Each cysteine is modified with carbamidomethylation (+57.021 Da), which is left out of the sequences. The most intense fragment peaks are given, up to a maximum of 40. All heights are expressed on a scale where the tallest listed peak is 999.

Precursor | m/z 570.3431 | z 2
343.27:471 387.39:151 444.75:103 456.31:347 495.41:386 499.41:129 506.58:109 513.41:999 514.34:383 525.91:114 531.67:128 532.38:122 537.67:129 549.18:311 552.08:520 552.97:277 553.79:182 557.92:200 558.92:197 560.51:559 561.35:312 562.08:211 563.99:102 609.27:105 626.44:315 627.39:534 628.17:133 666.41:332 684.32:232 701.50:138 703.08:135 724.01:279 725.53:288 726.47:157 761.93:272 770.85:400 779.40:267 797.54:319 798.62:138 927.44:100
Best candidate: SIDVVLGLPAR, probability 0.99
Mods: none | Elemental formula: C51H90N14O15 | Share of listed intensity explained: 39% | Bonds covered: 5 of 10 | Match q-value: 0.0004 | Source protein: Omega-hydroxypalmitate O-feruloyl transferase (KP509_05G085100, A0A8T2V0D2) | Observed mass: 1138.672 Da
Explained peaks: 343.27 [y3], 456.31 [y4], 513.41 [y5], 626.44 [y6], 627.39 [b6], 666.41 [b7-H2O], 684.32 [b7], 725.53 [y7], 726.47 [y7 isotope], 797.54 [b8], 798.62 [b8 isotope]

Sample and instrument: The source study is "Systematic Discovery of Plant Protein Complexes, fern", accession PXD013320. Organism of origin: Ceratopteris richardii. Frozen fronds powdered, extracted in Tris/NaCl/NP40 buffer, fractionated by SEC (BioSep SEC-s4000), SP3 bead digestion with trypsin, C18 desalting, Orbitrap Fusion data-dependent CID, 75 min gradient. Sample details: run type: fraction series; material: frond extract; extract: native extract, size exclusion chromatography. The peptides come from proteins digested with trypsin. Run on Orbitrap Fusion. Fragment tolerance: 0.5 m/z.